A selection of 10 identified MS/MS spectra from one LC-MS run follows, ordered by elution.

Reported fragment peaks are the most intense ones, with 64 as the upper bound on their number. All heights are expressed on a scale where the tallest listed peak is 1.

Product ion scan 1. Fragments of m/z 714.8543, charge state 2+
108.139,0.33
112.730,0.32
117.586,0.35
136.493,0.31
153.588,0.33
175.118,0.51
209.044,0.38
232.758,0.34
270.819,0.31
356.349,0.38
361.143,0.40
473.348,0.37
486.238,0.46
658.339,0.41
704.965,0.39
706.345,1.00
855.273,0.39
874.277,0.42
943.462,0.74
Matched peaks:
* 175.118 = y1
* 658.339 = y5
* 943.462 = y8
* 486.238 = b5
* 706.345 = precursor-NH3^2
Plausible peptides:
#1 GGTNRPTSFAHQR (confidence 0.90)
Modifications: none; Monoisotopic mass: 1427.7018 Da; Explained intensity: 38%; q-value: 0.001; Order not shown by the fragments: G1-R5, P6-S8, F9-Q12

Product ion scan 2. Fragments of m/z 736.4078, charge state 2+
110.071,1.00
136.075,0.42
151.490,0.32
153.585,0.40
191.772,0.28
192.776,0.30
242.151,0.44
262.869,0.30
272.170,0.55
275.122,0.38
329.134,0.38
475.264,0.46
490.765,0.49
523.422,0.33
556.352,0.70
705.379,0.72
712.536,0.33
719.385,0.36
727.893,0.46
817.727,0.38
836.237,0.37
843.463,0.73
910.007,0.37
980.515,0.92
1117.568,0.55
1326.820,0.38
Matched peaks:
* 556.352 = y5
* 843.463 = y8
* 980.515 = y9
* 490.765 = y9^2
* 1117.568 = y10
* 242.151 = b2
* 475.264 = b4-NH3
* 727.893 = precursor-NH3^2
* 275.122 = internal HH
* 110.071 = immonium H
Plausible peptides:
#1 QIIHHTADVGRPK (confidence 0.90)
Modifications: none; Monoisotopic mass: 1470.8055 Da; Explained intensity: 50%; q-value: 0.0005; Order not shown by the fragments: Q1-I2, T6-D8, V9-K13

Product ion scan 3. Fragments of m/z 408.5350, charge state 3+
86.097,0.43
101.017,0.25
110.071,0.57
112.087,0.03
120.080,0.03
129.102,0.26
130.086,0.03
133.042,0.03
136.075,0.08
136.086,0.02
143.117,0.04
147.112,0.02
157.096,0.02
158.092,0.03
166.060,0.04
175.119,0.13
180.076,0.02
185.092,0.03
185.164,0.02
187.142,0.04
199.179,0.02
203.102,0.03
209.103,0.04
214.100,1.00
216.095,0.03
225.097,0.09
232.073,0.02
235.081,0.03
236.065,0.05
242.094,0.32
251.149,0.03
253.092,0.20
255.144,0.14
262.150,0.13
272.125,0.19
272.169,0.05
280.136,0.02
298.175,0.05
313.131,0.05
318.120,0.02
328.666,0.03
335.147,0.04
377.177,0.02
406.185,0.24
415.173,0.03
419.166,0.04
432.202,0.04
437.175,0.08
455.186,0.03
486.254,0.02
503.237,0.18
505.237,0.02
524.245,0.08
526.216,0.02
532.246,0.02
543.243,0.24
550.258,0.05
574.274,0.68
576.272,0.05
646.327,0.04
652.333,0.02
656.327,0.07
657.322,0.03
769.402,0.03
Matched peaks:
* 175.119 = y1
* 335.147 = y2
* 406.185 = y3
* 543.243 = y4
* 272.125 = y4^2
* 656.327 = y5
* 328.666 = y5^2
* 769.402 = y6
* 486.254 = y8^2
* 253.092 = b2
* 455.186 = b4
* 158.092 = y1-NH3
* 318.120 = y2-NH3
* 526.216 = y4-NH3
* 235.081 = b2-H2O
* 437.175 = b4-H2O
* 550.258 = b5-H2O
* 225.097 = a2
* 86.097 = immonium L/I
* 110.071 = immonium H
* 112.087 = immonium R-NH3
* 133.042 = immonium C(cam)
Plausible peptides:
#1 DHTTIIHAC[Carbamidomethyl]R (confidence 0.99)
Modifications: carbamidomethylation on C9; Monoisotopic mass: 1222.5877 Da; Explained intensity: 39%; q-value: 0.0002; Order not shown by the fragments: D1-H2

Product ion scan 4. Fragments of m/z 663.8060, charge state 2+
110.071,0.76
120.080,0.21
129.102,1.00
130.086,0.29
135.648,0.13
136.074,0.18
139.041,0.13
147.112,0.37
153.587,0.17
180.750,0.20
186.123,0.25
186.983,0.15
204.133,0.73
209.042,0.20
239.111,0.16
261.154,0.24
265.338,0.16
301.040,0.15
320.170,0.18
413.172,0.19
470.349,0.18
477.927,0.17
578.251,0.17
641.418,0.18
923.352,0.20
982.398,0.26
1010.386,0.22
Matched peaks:
* 147.112 = y1
* 204.133 = y2
* 320.170 = b2
* 578.251 = b4
* 923.352 = b7
* 1010.386 = b8
* 129.102 = y1-H2O
* 130.086 = y1-NH3
* 186.123 = y2-H2O
* 982.398 = a8
* 136.074 = immonium Y
Plausible peptides:
#1 YREEQGC[Carbamidomethyl]SLGK (confidence 0.99)
Modifications: carbamidomethylation on C7; Monoisotopic mass: 1325.6034 Da; Explained intensity: 53%; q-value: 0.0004; Order not shown by the fragments: Y1-R2, Q5-C7

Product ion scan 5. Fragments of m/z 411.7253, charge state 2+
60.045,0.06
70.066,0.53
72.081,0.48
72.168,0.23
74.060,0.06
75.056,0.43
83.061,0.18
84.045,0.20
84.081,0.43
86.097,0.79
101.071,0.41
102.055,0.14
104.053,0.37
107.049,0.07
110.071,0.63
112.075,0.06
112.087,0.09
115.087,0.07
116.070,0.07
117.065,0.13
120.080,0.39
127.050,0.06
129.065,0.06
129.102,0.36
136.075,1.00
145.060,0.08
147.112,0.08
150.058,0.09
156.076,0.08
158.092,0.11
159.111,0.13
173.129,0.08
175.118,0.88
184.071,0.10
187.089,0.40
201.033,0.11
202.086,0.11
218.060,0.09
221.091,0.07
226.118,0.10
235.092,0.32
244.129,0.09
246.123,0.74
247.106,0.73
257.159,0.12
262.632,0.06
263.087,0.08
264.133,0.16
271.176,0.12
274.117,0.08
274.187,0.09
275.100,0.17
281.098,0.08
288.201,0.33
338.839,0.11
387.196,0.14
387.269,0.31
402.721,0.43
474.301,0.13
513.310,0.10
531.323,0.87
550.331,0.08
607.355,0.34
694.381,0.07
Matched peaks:
* 175.118 = y1
* 288.201 = y2
* 387.269 = y3
* 474.301 = y4
* 531.323 = y5
* 694.381 = y6
* 158.092 = y1-NH3
* 271.176 = y2-NH3
* 513.310 = y5-H2O
* 257.159 = y5-H2O^2
* 274.117 = b2-H2O
* 275.100 = b2-NH3
* 101.071 = a1
* 264.133 = a2
* 402.721 = precursor-H2O^2
* 117.065 = internal GS-CO
* 127.050 = internal GS-H2O
* 145.060 = internal GS
* 221.091 = internal YG
* 226.118 = internal GSV-H2O
* 244.129 = internal GSV
* 60.045 = immonium S
* 72.081 = immonium V
* 84.045 = immonium Q-NH3
* 86.097 = immonium L/I
* 112.087 = immonium R-NH3
* 136.075 = immonium Y
Plausible peptides:
#1 QYGSVIR (confidence 0.99)
Modifications: none; Monoisotopic mass: 821.4396 Da; Explained intensity: 48%; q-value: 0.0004; Order not shown by the fragments: none

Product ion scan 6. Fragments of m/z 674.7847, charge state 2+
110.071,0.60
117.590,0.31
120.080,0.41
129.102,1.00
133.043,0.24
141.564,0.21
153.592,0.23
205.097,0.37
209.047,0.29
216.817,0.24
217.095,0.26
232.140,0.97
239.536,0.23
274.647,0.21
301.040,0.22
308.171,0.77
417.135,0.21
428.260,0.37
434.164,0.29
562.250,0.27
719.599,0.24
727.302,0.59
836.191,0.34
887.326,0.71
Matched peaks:
* 232.140 = y2
* 727.302 = y7
* 887.326 = y8
* 205.097 = b2
* 110.071 = immonium H
* 120.080 = immonium F
* 133.043 = immonium C(cam)
Plausible peptides:
#1 FGGSIC[Carbamidomethyl]GEHGDGR (confidence 0.90)
Modifications: carbamidomethylation on C6; Monoisotopic mass: 1347.5626 Da; Explained intensity: 41%; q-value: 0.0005; Order not shown by the fragments: F1-G2, G3-I5, G7-D11, G12-R13

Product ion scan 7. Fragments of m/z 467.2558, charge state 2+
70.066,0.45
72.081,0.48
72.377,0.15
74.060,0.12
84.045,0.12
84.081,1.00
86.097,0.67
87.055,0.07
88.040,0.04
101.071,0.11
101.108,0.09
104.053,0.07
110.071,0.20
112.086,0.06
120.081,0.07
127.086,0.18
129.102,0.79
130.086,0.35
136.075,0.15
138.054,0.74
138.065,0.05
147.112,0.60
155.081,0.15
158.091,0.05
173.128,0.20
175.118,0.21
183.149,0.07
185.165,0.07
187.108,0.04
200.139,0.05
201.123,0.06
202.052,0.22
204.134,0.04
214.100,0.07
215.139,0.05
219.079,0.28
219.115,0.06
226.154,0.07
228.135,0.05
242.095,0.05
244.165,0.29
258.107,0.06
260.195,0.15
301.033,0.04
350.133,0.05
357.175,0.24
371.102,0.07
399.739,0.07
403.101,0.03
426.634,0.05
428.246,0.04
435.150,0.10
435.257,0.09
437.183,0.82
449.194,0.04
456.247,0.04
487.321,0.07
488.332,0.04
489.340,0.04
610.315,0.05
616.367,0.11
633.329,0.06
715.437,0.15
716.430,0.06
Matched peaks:
* 147.112 = y1
* 260.195 = y2
* 487.321 = y4
* 244.165 = y4^2
* 616.367 = y5
* 715.437 = y6
* 219.079 = b2
* 129.102 = y1-H2O
* 130.086 = y1-NH3
* 155.081 = b2-CH4SO
* 610.315 = b6-CH4SO
* 435.257 = precursor-CH4SO^2
* 357.175 = internal VEQ
* 456.247 = internal VEQV
* 72.081 = immonium V
* 84.045 = immonium E-H2O
* 84.081 = immonium K-NH3
* 86.097 = immonium L/I
* 101.071 = immonium Q
* 101.108 = immonium K
* 104.053 = immonium M
Plausible peptides:
#1 AM[Oxidation]VEQVLK (confidence 0.99)
Modifications: oxidation on M2; Monoisotopic mass: 932.5001 Da; Explained intensity: 53%; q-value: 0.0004; Order not shown by the fragments: A1-M2, Q5-V6

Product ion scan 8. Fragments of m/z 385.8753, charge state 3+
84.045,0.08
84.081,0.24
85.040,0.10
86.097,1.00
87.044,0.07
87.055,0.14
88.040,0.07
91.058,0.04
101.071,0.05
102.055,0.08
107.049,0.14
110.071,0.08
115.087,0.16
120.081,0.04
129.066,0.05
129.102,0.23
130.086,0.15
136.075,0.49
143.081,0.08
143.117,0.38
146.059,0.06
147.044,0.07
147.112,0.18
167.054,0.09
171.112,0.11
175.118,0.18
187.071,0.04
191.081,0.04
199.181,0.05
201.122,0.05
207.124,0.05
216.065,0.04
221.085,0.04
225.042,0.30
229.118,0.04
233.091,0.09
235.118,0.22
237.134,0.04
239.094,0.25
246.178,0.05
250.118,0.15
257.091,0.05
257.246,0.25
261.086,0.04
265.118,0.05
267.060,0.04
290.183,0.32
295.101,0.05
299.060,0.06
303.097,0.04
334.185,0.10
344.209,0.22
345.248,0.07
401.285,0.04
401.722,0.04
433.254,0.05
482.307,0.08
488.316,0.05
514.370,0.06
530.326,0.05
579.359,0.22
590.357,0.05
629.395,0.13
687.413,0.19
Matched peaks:
* 147.112 = y1
* 246.178 = y2
* 345.248 = y3
* 482.307 = y4
* 579.359 = y5
* 290.183 = y5^2
* 129.102 = y1-H2O
* 130.086 = y1-NH3
* 261.086 = b2-NH3
* 87.055 = a1
* 250.118 = a2
* 334.185 = internal PHV
* 433.254 = internal PHVV
* 84.045 = immonium E-H2O
* 84.081 = immonium K-NH3
* 86.097 = immonium L/I
* 102.055 = immonium E
* 110.071 = immonium H
* 136.075 = immonium Y
Plausible peptides:
#1 NYEGLPHVVK (confidence 0.99)
Modifications: none; Monoisotopic mass: 1154.6084 Da; Explained intensity: 46%; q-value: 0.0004; Order not shown by the fragments: N1-L5

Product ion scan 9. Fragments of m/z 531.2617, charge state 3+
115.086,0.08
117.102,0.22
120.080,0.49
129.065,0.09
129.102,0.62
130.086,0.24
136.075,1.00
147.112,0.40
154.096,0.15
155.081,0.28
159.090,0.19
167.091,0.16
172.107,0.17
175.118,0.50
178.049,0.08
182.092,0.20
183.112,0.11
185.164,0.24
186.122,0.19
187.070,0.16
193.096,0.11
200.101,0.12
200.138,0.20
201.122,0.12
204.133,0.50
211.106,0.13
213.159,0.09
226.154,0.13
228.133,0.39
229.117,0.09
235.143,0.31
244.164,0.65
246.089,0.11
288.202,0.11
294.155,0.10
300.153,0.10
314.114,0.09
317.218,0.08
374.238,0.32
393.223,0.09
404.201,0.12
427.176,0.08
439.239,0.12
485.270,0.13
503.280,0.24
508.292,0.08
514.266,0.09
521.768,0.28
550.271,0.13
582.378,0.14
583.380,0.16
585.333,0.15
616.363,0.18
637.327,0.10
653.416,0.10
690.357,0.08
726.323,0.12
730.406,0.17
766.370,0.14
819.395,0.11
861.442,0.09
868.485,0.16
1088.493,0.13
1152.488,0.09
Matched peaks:
* 147.112 = y1
* 819.395 = y6
* 1152.488 = y9
* 228.133 = b2
* 129.102 = y1-H2O
* 130.086 = y1-NH3
* 211.106 = b2-NH3
* 200.138 = a2
* 159.090 = immonium W
Plausible peptides:
#1 VQVIDAM[Oxidation]WDNKEK (confidence 0.90)
Modifications: oxidation on M7; Monoisotopic mass: 1590.7712 Da; Explained intensity: 19%; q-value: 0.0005; Order not shown by the fragments: V1-Q2, V3-I4, D5-M7, W8-E12

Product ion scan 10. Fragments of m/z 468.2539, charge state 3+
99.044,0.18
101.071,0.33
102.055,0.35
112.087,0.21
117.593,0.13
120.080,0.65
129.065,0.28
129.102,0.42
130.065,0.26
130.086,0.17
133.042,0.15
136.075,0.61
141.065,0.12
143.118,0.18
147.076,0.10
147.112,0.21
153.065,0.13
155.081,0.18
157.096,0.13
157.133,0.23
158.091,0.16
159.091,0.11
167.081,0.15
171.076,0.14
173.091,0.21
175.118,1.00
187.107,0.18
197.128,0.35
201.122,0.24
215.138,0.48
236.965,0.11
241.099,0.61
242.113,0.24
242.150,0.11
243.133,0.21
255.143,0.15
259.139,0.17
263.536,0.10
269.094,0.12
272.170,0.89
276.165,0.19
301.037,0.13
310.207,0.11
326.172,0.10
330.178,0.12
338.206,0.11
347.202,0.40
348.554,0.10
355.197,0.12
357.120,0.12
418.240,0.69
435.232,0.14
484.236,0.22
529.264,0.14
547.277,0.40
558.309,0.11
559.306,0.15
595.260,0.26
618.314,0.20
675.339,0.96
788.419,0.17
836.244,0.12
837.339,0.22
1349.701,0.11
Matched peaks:
* 175.118 = y1
* 276.165 = y2
* 347.202 = y3
* 418.240 = y4
* 547.277 = y5
* 618.314 = y6
* 675.339 = y7
* 788.419 = y8
* 243.133 = b2
* 158.091 = y1-NH3
* 259.139 = y2-NH3
* 330.178 = y3-NH3
* 529.264 = y5-H2O
* 338.206 = b3-H2O
* 102.055 = a1
* 215.138 = a2
* 242.150 = internal AIG
* 112.087 = immonium R-NH3
Plausible peptides:
#1 EIISTAIGAEAATR (confidence 0.99)
Modifications: none; Monoisotopic mass: 1401.7464 Da; Explained intensity: 38%; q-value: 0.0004; Order not shown by the fragments: E1-I2, I3-A6

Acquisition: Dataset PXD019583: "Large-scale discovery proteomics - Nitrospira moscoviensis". Taxon: Nitrospira moscoviensis. Sample conditions: run type: fraction series; strain: M-1; genome: NZ_CP011801.1; material: cells; medium: NOB mineral salts medium with nitrite; setting: membrane bioreactor, steady state; extract: soluble protein fraction, high pH reversed-phase fractionated; fraction: high pH fraction 3. The protein sample was treated with trypsin for digestion. Source instrument: Q Exactive.